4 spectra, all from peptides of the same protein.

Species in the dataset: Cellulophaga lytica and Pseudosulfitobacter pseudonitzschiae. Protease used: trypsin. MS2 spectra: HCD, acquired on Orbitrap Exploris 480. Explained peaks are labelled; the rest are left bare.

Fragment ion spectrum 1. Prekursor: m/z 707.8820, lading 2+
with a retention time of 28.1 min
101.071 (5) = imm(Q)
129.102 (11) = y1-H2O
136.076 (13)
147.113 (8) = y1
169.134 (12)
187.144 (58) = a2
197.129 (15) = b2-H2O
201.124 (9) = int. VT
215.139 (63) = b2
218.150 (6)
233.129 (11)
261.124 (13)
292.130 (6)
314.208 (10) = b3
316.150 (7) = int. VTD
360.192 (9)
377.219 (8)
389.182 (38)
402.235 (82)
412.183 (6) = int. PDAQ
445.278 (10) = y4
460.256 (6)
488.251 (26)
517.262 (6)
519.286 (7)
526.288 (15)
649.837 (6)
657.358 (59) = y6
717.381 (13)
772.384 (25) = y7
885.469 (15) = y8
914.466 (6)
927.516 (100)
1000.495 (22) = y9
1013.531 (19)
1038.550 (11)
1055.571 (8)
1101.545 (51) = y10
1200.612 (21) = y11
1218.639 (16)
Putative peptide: TLVTDIDPDAQVK
Probability correct: 0.90

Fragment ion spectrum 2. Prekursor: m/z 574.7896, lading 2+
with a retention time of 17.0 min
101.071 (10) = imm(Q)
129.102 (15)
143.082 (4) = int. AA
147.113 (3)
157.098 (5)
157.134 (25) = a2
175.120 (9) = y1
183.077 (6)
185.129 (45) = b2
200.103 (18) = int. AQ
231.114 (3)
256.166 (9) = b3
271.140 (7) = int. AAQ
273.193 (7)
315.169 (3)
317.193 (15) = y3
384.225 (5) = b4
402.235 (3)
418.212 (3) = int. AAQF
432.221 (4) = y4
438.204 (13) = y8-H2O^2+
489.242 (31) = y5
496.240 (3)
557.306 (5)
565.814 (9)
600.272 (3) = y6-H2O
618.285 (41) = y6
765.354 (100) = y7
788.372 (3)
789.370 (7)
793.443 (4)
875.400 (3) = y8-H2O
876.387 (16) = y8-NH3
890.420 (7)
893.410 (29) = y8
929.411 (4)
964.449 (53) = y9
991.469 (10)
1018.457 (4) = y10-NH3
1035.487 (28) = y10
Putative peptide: IAAQFEGDAAR
Probability correct: 0.99

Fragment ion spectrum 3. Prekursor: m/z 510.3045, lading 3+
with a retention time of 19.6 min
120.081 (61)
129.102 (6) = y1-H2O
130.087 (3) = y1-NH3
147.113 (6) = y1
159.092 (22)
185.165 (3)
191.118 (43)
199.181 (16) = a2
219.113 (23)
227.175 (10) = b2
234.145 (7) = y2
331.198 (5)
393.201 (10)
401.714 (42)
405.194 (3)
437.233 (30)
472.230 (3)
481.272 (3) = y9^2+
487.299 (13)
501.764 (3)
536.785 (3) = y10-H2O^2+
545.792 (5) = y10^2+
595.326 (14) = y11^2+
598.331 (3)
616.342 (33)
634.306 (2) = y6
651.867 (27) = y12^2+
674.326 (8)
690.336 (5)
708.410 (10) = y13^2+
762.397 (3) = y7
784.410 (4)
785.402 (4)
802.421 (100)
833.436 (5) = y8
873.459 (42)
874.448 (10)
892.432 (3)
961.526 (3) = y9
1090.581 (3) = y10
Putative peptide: ILIVEKAKAEAESK
Probability correct: 0.99

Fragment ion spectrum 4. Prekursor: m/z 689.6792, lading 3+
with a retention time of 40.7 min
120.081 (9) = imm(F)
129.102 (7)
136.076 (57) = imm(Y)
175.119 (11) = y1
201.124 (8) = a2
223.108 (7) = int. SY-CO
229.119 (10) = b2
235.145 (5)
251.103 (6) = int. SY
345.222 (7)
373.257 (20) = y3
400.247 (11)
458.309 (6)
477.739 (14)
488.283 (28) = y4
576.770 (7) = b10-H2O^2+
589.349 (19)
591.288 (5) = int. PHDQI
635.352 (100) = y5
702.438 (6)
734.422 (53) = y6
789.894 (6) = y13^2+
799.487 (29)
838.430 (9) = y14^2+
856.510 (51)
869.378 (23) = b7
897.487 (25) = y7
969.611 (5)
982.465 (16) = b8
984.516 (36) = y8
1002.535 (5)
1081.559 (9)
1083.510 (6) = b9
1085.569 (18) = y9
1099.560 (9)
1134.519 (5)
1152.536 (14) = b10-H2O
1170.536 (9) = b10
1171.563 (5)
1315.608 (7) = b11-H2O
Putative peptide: LDYPHDQITSYVFDVVR
Probability correct: 0.99
Probably mixed in: LLKELNDADSIGPIMLGLR (3+, m/z 690.06): 345.222 = y3, 458.309 = y4, 589.349 = y5, 702.438 = y6, 799.487 = y7, 856.510 = y8, 1099.560 = b10

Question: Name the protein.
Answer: Band 7 protein (Celly_1324, F0RHB0, Cellulophaga lytica).

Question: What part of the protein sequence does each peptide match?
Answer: LDYPHDQITSYVFDVVR (103-119), TLVTDIDPDAQVK (159-171), IAAQFEGDAAR (185-195), ILIVEKAKAEAESK (196-209).

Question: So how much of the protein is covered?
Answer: 17% of the protein: 55 of 319 residues.